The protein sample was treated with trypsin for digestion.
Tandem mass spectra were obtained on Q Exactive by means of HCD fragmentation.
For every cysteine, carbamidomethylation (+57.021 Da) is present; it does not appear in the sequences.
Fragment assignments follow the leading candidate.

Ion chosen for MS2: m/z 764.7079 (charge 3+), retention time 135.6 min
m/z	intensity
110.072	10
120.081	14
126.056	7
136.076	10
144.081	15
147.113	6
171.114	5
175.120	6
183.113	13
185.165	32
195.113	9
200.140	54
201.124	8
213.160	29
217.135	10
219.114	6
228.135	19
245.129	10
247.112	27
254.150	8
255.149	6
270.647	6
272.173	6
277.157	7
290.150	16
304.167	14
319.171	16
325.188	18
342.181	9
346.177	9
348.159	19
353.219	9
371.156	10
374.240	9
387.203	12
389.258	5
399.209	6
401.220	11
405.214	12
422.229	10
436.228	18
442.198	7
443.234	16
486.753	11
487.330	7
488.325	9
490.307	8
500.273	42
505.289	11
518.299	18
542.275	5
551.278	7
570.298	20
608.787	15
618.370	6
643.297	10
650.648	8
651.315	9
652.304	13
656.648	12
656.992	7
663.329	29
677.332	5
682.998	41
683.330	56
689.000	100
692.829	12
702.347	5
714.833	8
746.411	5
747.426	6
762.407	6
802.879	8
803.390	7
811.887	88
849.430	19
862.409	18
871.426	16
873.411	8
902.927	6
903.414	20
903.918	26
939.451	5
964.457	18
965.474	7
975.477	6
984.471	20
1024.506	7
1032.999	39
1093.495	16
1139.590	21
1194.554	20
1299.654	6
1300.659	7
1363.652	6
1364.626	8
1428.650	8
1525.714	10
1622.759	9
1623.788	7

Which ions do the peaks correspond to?
110.072,imm H
120.081,imm F
136.076,imm Y
175.120,y1
200.140,a2
228.135,b2
255.149,y2-NH3
272.173,y2
325.188,b3
342.181,internal-PPF
346.177,internal-PFT
405.214,b4-NH3
656.648,y17^3
663.329,y5
689.000,y18^3
714.833,y12^2
762.407,y6
802.879,y14-H2O^2
811.887,y14^2
849.430,y7
862.409,y15^2
964.457,y8
975.477,y17-H2O^2
984.471,y17^2
1032.999,y18^2
1093.495,y9
1194.554,y10
1428.650,y12
1525.714,y13
1622.759,y14

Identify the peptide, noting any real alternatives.
NLPPFTPPPHTEDSVYPMPR, 0.99